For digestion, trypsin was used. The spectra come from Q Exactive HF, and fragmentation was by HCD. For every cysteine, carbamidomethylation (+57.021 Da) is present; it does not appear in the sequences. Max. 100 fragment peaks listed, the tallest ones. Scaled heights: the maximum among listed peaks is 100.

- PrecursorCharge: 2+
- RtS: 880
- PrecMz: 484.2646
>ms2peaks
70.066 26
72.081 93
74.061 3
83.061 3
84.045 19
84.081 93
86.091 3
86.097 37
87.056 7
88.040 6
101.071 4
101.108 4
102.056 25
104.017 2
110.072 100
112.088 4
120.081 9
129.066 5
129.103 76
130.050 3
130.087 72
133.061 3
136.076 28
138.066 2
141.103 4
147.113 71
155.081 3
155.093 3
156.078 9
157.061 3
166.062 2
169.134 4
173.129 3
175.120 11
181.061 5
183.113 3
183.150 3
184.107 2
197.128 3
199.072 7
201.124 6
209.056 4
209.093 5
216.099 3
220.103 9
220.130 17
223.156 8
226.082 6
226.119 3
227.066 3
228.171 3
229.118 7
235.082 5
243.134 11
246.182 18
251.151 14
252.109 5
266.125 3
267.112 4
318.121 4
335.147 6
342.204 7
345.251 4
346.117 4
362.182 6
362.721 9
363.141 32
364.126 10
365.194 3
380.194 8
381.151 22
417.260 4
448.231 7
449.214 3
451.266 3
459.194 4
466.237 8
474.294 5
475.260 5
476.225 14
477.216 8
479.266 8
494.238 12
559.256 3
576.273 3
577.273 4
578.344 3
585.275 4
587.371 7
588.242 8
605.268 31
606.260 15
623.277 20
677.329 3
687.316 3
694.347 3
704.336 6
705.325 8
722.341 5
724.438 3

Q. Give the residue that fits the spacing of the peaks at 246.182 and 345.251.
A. Measured gap 99.069 versus residue mass 99.068: a match to valine (V).

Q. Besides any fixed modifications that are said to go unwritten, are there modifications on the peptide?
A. None to report.

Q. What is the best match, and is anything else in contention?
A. ENHLEVVK - firm

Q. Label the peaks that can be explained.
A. y1 = 147.113; y2 = 246.182; y3 = 345.251; y4 = 474.294; y5 = 587.371; y6 = 724.438; y6++ = 362.721; b3 = 381.151; b4 = 494.238; b5 = 623.277; b6 = 722.341; y1-H2O = 129.103; y1-NH3 = 130.087; y2-H2O = 228.171; b2-H2O = 226.082; b2-NH3 = 227.066; b3-H2O = 363.141; b3-NH3 = 364.126; b4-H2O = 476.225; b4-NH3 = 477.216; b5-H2O = 605.268; b5-NH3 = 606.260; b6-H2O = 704.336; b6-NH3 = 705.325; a1 = 102.056; a2 = 216.099; parent-H2O++ = 475.260; EV-CO internal = 201.124; HL-CO internal = 223.156; EV internal = 229.118; LE internal = 243.134; HL internal = 251.151; NH internal = 252.109; LEV internal = 342.204; HLE-H2O internal = 362.182; NHL internal = 365.194; HLE internal = 380.194; HLEV internal = 479.266; immonium V = 72.081; immonium E-H2O = 84.045; immonium K-NH3 = 84.081; immonium L/I = 86.097; immonium N = 87.056; immonium K = 101.108; immonium H = 110.072

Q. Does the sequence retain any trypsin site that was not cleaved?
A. No missed sites.

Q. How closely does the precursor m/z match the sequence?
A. m/z calculated: 484.2640. Resulting error: +1.2 ppm.

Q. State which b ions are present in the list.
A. b3, b4, b5 and b6.

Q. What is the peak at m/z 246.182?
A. m/z 246.182 is identified as y2, representing the last 2 residues (VK), charge 1+.